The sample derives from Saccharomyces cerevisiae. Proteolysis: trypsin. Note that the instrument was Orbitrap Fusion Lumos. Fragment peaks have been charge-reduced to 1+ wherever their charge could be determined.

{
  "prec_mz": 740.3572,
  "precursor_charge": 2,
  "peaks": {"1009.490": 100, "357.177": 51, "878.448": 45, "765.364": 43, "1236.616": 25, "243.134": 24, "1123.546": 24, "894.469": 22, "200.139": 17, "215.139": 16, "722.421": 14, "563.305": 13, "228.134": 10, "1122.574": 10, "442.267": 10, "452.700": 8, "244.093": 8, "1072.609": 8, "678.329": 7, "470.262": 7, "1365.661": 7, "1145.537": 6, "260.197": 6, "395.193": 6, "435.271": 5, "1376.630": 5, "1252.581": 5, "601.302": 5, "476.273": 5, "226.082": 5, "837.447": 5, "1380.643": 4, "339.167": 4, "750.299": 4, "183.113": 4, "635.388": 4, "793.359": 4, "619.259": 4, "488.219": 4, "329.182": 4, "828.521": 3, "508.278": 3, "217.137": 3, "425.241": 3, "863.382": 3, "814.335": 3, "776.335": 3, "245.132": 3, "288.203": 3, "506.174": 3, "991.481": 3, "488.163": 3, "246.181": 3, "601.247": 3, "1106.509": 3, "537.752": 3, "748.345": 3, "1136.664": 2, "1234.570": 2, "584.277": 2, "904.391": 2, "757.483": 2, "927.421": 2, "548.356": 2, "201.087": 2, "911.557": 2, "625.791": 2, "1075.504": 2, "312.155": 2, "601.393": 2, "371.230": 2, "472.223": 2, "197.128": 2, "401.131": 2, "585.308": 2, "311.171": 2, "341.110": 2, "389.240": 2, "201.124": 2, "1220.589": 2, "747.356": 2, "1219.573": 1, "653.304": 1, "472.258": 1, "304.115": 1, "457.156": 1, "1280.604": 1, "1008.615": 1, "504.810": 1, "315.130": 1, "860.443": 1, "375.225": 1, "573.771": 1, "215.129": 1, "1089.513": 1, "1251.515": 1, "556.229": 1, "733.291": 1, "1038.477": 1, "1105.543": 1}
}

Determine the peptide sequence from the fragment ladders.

Precursor at m/z 740.3572 and 2+, hence neutral mass 1478.700 Da.

y ions: C-terminus first, starting mass water plus a proton (19.018):
y2 288.203: +269.185 = a gap that fits L/I + R (order open)
y3 435.271: +147.068 = F
y4 548.356: +113.085 = L/I
y5 635.388: +87.032 = S
y6 722.421: +87.033 = S
y7 837.447: +115.026 = D
y8 894.469: +57.022 = G
y9 1009.490: +115.021 = D
y10 1123.546: +114.056 = N
y11 1252.581: +129.035 = E
y? 1380.643: +128.062 = a gap that fits Q, or A + G (order open)
The whole peptide (MH+) lies 99.06 above the last y ion, matching V

b series from the N-terminal end, starting value H+ (1.007):
b? 228.134: +227.127 = a gap that fits A + R, or L/I + N, or Q + V (order open)
b? 357.177: +129.043 = E

These singly charged ions give only part of the sequence: V{128.062}ENDGDSSLF{269.185}. Read L as L or I.

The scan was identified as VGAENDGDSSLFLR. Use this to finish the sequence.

GA accounts for the 128.062 gap (calc. 128.059).
LR accounts for the 269.185 gap (calc. 269.185).
Total: 1478.700 Da calculated, 1478.700 Da from the precursor.

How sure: firm, 99%
Assignments: y2+ 288.203, y3+ 435.271, y4+ 548.356, y5+ 635.388, y6+ 722.421, y7+ 837.447, y8+ 894.469, y9+ 1009.490, y10+ 1123.546, y11+ 1252.581, y13+ 1380.643, b3+ 228.134, b4+ 357.177, y9-H2O+ 991.481, y10-NH3+ 1106.509, y11-H2O+ 1234.570, y12-H2O++ 653.304, b4-H2O+ 339.167, a3+ 200.139, a4+ 329.182, int. SL-H2O 183.113, int. AE 201.087, int. SL 201.124, int. EN-H2O 226.082, int. EN 244.093, int. AEN 315.130